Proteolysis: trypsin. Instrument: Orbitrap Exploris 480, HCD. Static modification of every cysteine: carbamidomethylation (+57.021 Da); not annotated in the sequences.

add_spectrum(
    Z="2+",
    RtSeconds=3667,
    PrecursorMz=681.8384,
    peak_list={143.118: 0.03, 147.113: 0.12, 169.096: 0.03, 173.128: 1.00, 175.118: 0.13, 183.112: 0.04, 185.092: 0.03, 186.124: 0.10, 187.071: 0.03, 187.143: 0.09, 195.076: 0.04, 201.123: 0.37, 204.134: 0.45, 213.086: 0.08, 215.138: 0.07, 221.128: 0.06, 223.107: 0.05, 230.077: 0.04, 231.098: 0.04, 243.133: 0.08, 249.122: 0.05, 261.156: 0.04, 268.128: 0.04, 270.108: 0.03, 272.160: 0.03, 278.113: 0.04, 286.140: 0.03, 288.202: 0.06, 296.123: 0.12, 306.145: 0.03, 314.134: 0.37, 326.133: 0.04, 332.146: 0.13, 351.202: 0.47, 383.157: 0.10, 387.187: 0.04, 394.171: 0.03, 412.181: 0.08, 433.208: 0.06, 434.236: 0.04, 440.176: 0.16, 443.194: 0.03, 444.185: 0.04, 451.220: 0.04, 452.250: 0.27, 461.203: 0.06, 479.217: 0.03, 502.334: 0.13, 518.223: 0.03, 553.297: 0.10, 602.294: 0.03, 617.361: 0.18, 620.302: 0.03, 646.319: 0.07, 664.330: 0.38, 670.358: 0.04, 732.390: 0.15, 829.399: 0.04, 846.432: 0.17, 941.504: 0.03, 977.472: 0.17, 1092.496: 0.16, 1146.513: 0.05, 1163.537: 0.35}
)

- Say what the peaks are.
  175.12 = y(1) +R, 288.20 = y(2) +L, 502.33 = y(4) +TI, 617.36 = y(5) +D, 201.12 = b(2) +TV, 272.16 = b(3) +A, 387.19 = b(4) +D, 518.22 = b(5) +M, 183.11 = b(2)-H2O, 173.13 = a(2), 286.14 = VAD internal

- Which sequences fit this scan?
  - TVADMNNDTILR | 0.99

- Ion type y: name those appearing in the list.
  y1, y2, y4 and y5.

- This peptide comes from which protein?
  4-hydroxy-tetrahydrodipicolinate synthase (dapA, Q1LPH2), residues 141 to 152.

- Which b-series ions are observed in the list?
  b2, b3, b4 and b5.